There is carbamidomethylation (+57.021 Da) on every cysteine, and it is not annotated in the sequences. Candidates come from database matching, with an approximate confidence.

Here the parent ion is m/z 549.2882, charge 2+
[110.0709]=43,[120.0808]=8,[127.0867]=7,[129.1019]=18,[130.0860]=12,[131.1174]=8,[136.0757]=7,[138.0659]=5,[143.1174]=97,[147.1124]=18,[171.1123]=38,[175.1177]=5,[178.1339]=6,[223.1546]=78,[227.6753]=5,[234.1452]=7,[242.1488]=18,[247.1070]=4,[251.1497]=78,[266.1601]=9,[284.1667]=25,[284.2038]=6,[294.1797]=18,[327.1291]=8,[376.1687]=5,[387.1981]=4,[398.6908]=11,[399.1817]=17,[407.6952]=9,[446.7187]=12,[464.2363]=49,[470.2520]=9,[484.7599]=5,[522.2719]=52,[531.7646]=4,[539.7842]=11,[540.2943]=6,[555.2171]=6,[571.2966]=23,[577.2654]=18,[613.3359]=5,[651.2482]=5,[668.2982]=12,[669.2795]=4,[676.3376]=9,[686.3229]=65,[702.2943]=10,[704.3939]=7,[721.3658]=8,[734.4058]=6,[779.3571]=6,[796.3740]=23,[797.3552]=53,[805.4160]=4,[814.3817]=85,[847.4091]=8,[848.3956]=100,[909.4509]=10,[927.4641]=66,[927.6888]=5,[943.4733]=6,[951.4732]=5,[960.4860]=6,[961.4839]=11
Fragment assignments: 147.1124: y1 +K; 470.2520: y3 +WH; 571.2966: y4 +T; 686.3229: y5 +D; 814.3817: y6 +Q; 407.6952: y6 2+; 927.4641: y7 +I; 464.2363: y7 2+; 171.1123: b2 +GI; 951.4732: b8; 129.1019: y1-H2O; 130.0860: y1-NH3; 266.1601: y2-H2O; 796.3740: y6-H2O; 797.3552: y6-NH3; 398.6908: y6-H2O 2+; 399.1817: y6-NH3 2+; 909.4509: y7-H2O; 143.1174: a2; 242.1488: IQ internal; 110.0709: imm H
Top candidate: GIIQDTWHK - 0.99
Chemical formula: C50H76N14O14
Monoisotopic mass: 1096.5665 Da
Mass error: -4.3 ppm
Bond coverage: 6 of 8
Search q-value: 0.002
Taxon: Homo sapiens
Precursor neutral mass: 1096.562 Da
Order not shown by the fragments: G1-I2, W7-H8

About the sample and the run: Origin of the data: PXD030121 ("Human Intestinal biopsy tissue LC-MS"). Taxonomy: Homo sapiens. Recorded for this sample: material: colon biopsy tissue; clinical group: severe ulcerative colitis; treatment: none (no infliximab history). Enzyme: trypsin. Spectra were acquired by HCD fragmentation; the instrument was Orbitrap Exploris 480.